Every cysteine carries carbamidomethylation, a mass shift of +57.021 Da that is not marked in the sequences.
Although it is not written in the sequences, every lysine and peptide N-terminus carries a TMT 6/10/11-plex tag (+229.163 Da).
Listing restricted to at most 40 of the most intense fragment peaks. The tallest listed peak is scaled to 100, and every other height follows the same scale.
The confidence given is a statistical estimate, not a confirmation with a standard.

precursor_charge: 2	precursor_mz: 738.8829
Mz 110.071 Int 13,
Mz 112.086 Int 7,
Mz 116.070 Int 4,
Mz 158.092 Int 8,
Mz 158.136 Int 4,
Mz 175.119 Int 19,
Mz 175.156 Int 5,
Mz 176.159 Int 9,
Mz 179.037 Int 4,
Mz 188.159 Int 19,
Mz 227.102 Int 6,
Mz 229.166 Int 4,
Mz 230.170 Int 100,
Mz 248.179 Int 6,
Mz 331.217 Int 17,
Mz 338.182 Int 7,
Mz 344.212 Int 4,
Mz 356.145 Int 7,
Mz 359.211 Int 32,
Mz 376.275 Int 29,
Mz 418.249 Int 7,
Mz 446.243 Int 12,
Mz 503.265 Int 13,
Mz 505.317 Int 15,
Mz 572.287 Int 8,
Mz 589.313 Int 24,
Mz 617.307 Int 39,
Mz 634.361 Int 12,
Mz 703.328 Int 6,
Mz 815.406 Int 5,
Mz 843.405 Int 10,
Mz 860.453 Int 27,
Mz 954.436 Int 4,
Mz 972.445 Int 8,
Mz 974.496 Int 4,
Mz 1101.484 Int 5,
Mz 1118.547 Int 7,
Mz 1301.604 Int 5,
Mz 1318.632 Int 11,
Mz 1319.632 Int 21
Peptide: ESGNPEEEK 99%
PTMs: only the fixed ones
Monoisotopic mass: 1475.7509 Da
Mass error: +0.2 ppm
Explained intensity: 70%
Bond coverage: 7 of 8
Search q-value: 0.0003
Source protein: Midasin (MDN1, Q9NU22)
Position in protein: 5299-5307
Observed mass: 1475.751 Da
Stretches of unproven order: P5-E6
Matched peaks:
227.102  internal PE
230.170  cleaved tag
331.217  a1
356.145  internal PEE
359.211  b1
376.275  y1
418.249  a2
446.243  b2
503.265  b3
505.317  y2
589.313  a4
617.307  b4
634.361  y3
815.406  a6
843.405  b6
860.453  y5
954.436  b7-H2O
972.445  b7
974.496  y6
1101.484  b8
1118.547  y8

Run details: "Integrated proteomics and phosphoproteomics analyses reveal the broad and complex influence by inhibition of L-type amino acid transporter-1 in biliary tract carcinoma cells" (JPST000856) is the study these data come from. The origin of the sample is Homo sapiens. Sample details: strain: KKU-213; material: biliary tract cancer cells; extract: whole proteome. The proteins had been digested by trypsin. Analysis was carried out on Q Exactive.